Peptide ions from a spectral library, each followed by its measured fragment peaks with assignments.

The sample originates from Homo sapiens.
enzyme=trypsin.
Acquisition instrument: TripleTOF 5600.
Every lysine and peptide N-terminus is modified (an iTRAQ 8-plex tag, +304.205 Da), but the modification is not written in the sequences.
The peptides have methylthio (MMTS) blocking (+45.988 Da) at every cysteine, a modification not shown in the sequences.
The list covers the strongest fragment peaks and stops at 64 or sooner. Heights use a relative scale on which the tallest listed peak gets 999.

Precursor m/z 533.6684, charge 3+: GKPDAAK
110.073 40
130.078 29
132.074 29
139.089 50
141.097 133
143.104 239
145.106 259
147.109 125
149.117 57
157.098 41
159.106 56
160.095 34
161.111 94
163.111 71
165.120 31
187.127 40
188.109 32
188.149 74
201.183 775
203.184 236
205.191 162
213.089 53
219.193 320
221.194 96
223.201 73
284.129 60
305.211 135 cleaved tag
309.159 31
321.185 41
361.248 29
362.234 232 b(1)
379.256 86
388.286 43
397.770 96 b(2)++
433.267 34
451.319 175 y(1)
473.298 30
490.330 79
498.780 29
503.808 104 b(4)++
504.308 222
522.351 50 y(2)
576.339 34
593.391 216 y(3)
641.365 36
647.905 48
690.903 32
691.407 72
702.411 67
708.420 36 y(4)
720.458 45
766.542 120 a(2)
795.536 110
805.472 125 y(5)
806.471 192
990.591 39
991.576 66
1077.608 44
1295.798 225
1435.858 34
1453.889 41
1455.900 70
1457.892 32
1599.996 999
Match confidence: very strong